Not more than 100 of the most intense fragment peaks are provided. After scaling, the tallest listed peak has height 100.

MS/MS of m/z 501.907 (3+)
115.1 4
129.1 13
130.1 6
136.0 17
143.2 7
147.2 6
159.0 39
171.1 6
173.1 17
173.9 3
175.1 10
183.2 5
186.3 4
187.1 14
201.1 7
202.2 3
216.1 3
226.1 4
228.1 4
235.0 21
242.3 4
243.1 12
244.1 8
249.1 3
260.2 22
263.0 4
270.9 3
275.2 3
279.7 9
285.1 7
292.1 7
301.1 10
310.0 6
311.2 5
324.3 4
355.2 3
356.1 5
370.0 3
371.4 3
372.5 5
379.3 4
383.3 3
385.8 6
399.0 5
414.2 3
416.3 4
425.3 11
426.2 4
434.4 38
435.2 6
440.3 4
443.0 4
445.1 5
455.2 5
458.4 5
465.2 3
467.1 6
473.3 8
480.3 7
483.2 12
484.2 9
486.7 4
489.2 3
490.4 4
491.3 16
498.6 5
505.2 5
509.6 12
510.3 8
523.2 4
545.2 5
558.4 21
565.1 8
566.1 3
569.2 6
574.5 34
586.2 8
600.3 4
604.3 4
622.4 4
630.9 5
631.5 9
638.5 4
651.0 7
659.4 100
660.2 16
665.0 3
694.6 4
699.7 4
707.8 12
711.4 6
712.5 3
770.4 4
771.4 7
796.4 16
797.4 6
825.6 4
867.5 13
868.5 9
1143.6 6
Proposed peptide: DAGLEEREISNDR
Chance of being right: 99%
Monoisotopic mass: 1502.6961 Da; Matched intensity: 29%; Bonds covered: 8 of 12; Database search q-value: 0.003; Precursor neutral mass: 1502.699 Da; Order not fixed by the main ion series: D1-A2, E6-R7, S10-D12
What each peak is: a2 = 159.0; y1 = 175.1; b2 = 187.1; a3 = 216.1; b3-H2O = 226.1; y4 = 491.3; y8 2+ = 509.6; y9 2+ = 574.5; y5 = 604.3; y10 2+ = 630.9; y11 2+ = 659.4; b7 = 771.4

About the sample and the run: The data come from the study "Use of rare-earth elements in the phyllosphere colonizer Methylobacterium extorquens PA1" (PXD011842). This one is from Methylorubrum extorquens PA1. Sample details: strain: PA1; material: bacterial cells. Digestion enzyme: trypsin. MS/MS on Orbitrap Fusion, fragmentation by HCD. Fragment tolerance: 0.5 m/z.